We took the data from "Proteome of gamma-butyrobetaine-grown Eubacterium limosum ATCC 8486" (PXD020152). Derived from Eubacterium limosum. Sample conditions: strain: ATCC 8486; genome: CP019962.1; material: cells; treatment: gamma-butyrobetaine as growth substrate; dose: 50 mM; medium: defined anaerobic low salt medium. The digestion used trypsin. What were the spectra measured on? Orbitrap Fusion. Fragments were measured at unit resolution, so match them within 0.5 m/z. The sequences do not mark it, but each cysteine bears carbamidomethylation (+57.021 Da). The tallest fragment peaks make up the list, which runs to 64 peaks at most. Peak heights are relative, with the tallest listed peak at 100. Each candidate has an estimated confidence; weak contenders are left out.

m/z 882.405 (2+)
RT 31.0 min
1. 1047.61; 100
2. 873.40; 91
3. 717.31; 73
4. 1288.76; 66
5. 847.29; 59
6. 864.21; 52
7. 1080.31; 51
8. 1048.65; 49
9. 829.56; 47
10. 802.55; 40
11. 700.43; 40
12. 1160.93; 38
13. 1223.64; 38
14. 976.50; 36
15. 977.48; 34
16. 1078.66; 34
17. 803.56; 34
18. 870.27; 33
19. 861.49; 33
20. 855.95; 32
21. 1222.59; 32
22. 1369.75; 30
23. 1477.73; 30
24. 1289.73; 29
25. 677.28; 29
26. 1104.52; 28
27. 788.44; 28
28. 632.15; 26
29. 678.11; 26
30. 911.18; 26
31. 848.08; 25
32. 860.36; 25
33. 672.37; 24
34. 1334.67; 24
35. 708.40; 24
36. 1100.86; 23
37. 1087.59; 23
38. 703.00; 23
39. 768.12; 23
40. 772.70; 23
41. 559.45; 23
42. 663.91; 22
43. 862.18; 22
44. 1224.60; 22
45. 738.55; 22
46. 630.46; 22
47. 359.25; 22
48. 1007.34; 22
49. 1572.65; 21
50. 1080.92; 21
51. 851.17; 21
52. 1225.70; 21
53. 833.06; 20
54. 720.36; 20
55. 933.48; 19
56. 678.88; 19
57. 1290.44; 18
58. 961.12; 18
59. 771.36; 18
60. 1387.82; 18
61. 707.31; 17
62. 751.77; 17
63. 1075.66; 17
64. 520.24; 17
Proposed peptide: DNM(ox)VQIACDAAEAAIR 0.99
Elemental formula: C70H118N22O27S2; Monoisotopic mass: 1762.7978 Da; Explained intensity: 36%; Bond coverage: 9 of 15; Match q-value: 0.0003; Protein's organism: Eubacterium limosum; Order not fixed by the main ion series: D1-N2, C8-A10, A13-R16
Fragment assignments:
1. 1047.61; 100 [y10]
2. 873.40; 91 [prec-H2O++]
3. 717.31; 73 [b6]
4. 1288.76; 66 [y12]
5. 847.29; 59 [?]
6. 864.21; 52 [?]
7. 1080.31; 51 [?]
8. 1048.65; 49 [y10 isotope]
9. 829.56; 47 [?]
10. 802.55; 40 [?]
11. 700.43; 40 [b6-NH3]
12. 1160.93; 38 [y11]
13. 1223.64; 38 [?]
14. 976.50; 36 [y9]
15. 977.48; 34 [?]
16. 1078.66; 34 [?]
17. 803.56; 34 [?]
18. 870.27; 33 [?]
19. 861.49; 33 [?]
20. 855.95; 32 [?]
21. 1222.59; 32 [?]
22. 1369.75; 30 [?]
23. 1477.73; 30 [?]
24. 1289.73; 29 [y12 isotope]
25. 677.28; 29 [?]
26. 1104.52; 28 [?]
27. 788.44; 28 [b7]
28. 632.15; 26 [?]
29. 678.11; 26 [?]
30. 911.18; 26 [?]
31. 848.08; 25 [?]
32. 860.36; 25 [?]
33. 672.37; 24 [?]
34. 1334.67; 24 [b12]
35. 708.40; 24 [?]
36. 1100.86; 23 [?]
37. 1087.59; 23 [?]
38. 703.00; 23 [?]
39. 768.12; 23 [y14++]
40. 772.70; 23 [?]
41. 559.45; 23 [y5]
42. 663.91; 22 [?]
43. 862.18; 22 [?]
44. 1224.60; 22 [?]
45. 738.55; 22 [?]
46. 630.46; 22 [y6]
47. 359.25; 22 [y3 or b3-H2O]
48. 1007.34; 22 [?]
49. 1572.65; 21 [b15-NH3]
50. 1080.92; 21 [?]
51. 851.17; 21 [?]
52. 1225.70; 21 [?]
53. 833.06; 20 [?]
54. 720.36; 20 [?]
55. 933.48; 19 [?]
56. 678.88; 19 [?]
57. 1290.44; 18 [?]
58. 961.12; 18 [?]
59. 771.36; 18 [b7-NH3]
60. 1387.82; 18 [y13]
61. 707.31; 17 [?]
62. 751.77; 17 [?]
63. 1075.66; 17 [?]
64. 520.24; 17 [?]